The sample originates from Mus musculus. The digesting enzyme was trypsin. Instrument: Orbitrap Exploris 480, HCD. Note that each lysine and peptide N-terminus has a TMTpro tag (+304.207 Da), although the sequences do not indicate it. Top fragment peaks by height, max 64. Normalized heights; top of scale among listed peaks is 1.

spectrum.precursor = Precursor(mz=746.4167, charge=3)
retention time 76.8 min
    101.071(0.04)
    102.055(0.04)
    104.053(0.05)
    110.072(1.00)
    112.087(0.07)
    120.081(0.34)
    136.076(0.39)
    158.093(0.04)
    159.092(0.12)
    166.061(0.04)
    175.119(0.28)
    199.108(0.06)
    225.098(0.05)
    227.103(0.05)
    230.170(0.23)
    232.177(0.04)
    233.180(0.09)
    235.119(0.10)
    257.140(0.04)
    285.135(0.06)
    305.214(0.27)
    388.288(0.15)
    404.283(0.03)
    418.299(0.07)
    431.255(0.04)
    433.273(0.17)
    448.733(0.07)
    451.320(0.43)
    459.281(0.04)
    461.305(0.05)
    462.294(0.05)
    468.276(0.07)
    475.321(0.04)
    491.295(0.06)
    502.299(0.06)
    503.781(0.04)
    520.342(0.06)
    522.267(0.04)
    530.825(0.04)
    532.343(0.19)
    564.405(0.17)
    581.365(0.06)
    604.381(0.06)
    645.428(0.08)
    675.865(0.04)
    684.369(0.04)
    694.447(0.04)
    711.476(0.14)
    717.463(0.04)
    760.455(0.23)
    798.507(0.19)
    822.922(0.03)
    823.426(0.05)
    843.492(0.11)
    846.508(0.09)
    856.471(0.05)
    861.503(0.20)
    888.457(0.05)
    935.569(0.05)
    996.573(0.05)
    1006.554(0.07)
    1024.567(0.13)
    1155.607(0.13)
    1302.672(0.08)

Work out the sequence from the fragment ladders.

Converting the precursor at m/z 746.4167 (3+) to neutral mass gives 2236.228 Da.

y series read C-terminus first; origin at water plus a proton (19.018):
y1 451.320: +432.302 = K(+304.21)
y2 564.405: +113.085 = L/I
y3 711.476: +147.071 = F
y4 798.507: +87.031 = S
y5 935.569: +137.062 = H
From the final y ion to the whole peptide (MH+): 1301.67 = a gap of unknown composition

Reading from the N-terminal end, the b series starts at a proton (1.007):
b1 433.273: +432.266 = Q with the terminal +304.21
b2 532.343: +99.070 = V
b3 645.428: +113.085 = L/I
b4 760.455: +115.027 = D
b5 861.503: +101.048 = T
b6 1024.567: +163.064 = Y
b7 1155.607: +131.040 = M
b8 1302.672: +147.065 = F

QVLDTYMFHSFLK matches; calculated mass 2236.221 Da. The steps do not tell L from I, so the letters chosen there are not shown by the ladders.

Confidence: high
Assignments: 451.320 (y(1)+) | 564.405 (y(2)+) | 711.476 (y(3)+) | 798.507 (y(4)+) | 935.569 (y(5)+) | 433.273 (b(1)+) | 532.343 (b(2)+) | 645.428 (b(3)+) | 760.455 (b(4)+) | 861.503 (b(5)+) | 1024.567 (b(6)+) | 1155.607 (b(7)+) | 1302.672 (b(8)+) | 694.447 (y(3)-NH3+) | 459.281 (y(5)-H2O++) | 843.492 (b(5)-H2O+) | 1006.554 (b(6)-H2O+) | 996.573 (a(6)+) | 225.098 (int(HS)) | 257.140 (int(FH-CO)) | 285.135 (int(FH)) | 101.071 (imm. Q) | 104.053 (imm. M) | 110.072 (imm. H) | 120.081 (imm. F) | 136.076 (imm. Y) | 305.214 (intact tag)